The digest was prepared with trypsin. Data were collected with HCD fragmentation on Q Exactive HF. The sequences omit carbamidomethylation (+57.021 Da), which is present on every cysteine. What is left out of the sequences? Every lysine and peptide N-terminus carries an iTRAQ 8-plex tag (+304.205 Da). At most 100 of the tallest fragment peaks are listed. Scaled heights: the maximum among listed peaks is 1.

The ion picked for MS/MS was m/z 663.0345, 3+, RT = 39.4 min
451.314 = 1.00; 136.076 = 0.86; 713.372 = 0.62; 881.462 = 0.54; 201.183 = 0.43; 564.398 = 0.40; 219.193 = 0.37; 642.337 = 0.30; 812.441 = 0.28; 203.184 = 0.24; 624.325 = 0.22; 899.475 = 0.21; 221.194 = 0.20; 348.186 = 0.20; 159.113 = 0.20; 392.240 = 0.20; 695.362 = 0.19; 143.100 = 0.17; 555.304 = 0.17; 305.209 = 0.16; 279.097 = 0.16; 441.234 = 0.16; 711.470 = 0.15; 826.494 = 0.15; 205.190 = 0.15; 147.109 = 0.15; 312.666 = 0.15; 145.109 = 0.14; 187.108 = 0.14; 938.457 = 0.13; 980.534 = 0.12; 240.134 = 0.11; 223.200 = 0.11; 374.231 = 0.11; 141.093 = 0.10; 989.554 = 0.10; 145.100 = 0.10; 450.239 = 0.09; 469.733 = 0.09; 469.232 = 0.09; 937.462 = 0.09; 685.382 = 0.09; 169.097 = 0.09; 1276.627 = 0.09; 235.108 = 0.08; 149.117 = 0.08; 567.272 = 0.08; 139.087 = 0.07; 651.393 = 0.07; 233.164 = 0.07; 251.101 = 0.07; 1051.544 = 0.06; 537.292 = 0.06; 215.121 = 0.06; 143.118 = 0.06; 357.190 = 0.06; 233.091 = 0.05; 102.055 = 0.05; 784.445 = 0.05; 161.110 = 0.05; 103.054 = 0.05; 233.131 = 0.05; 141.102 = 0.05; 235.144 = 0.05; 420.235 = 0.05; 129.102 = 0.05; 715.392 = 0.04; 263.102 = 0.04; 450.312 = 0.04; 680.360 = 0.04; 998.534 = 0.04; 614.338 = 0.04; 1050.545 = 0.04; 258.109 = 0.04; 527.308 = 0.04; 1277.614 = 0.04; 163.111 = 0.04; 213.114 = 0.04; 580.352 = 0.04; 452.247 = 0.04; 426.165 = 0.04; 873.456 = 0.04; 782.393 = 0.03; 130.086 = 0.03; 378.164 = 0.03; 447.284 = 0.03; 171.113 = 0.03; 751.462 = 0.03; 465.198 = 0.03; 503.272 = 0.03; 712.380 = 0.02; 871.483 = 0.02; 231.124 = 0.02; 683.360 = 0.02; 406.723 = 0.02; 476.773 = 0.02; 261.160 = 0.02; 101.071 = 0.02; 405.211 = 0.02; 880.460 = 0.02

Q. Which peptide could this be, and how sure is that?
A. SYSAVSVYDFLK
Assignment confidence: near certain

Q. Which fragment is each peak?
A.
y1 451.314
y2 564.398
y3 711.470
y4 826.494
y5 989.554
b1 392.240
b2 555.304
b3 642.337
b4 713.372
b5 812.441
b6 899.475
b7 998.534
b9 1276.627
b2-H2O 537.292
b3-H2O 624.325
b4-H2O 695.362
b6-H2O 881.462
b7-H2O 980.534
a2 527.308
a3 614.338
a4 685.382
a5 784.445
int AV-CO 143.118
int VS-CO 159.113
int VS-H2O 169.097
int AV 171.113
int VS 187.108
int YS-H2O 233.091
int FL-CO 233.164
int DF-CO 235.108
int YS 251.101
int FL 261.160
int DF 263.102
int YD 279.097
int VYD 378.164
int YDF 426.165
int SVYD 465.198
immonium Y 136.076
whole tag 305.209

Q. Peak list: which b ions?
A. b1, b2, b3, b4, b5, b6, b7 and b9.

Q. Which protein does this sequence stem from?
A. histidinol dehydrogenase (hisD, B0JFW3), residues 381 to 392.

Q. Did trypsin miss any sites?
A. Zero.